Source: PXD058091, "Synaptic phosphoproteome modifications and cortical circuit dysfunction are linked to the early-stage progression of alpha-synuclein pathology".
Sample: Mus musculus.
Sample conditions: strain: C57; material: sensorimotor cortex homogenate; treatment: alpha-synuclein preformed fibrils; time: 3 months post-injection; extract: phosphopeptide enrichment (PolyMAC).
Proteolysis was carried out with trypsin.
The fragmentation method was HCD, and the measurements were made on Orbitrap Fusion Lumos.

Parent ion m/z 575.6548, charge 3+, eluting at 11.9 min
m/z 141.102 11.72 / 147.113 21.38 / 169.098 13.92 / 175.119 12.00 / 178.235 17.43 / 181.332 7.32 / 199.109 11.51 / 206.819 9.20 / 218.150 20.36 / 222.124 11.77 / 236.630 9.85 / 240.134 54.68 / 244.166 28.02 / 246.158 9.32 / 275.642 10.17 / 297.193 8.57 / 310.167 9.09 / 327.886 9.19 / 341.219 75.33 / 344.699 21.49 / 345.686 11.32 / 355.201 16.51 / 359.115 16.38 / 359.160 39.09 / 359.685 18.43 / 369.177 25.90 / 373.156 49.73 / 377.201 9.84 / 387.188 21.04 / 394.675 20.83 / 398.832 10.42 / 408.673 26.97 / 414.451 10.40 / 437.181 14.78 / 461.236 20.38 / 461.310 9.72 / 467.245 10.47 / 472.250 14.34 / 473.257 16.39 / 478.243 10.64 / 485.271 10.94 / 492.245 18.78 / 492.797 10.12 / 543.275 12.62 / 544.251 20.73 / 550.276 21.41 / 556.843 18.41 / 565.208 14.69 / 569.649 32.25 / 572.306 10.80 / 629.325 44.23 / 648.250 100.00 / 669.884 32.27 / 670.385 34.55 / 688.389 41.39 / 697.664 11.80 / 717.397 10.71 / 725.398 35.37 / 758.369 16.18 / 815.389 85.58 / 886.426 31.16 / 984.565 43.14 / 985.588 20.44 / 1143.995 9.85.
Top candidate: EKEPEKPAKPLTTEK (prob. 99%)
Theoretical neutral mass: 1723.9356 Da
Matched intensity: 31%
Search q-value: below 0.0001
Precursor neutral mass: 1723.943 Da
Order not shown by the fragments: E1-E3, P4-E5, P7-K9, P10-L11
What each peak is:
| m/z | ion |
|---|---|
| 147.113 | y(1) +K |
| 377.201 | y(3) +TE |
| 478.243 | y(4) +T |
| 688.389 | y(6) +PL |
| 344.699 | y(6)^2+ |
| 984.565 | y(9) +PAK |
| 492.797 | y(9)^2+ |
| 556.843 | y(10)^2+ +K |
| 669.884 | y(12)^2+ +PE |
| 387.188 | b(3) +EKE |
| 725.398 | b(13)^2+ |
| 670.385 | y(6)-H2O |
| 240.134 | b(2)-H2O |
| 369.177 | b(3)-H2O |
| 569.649 | prec-H2O^3+ |
| 297.193 | int. KPA |
| 355.201 | int. KEP |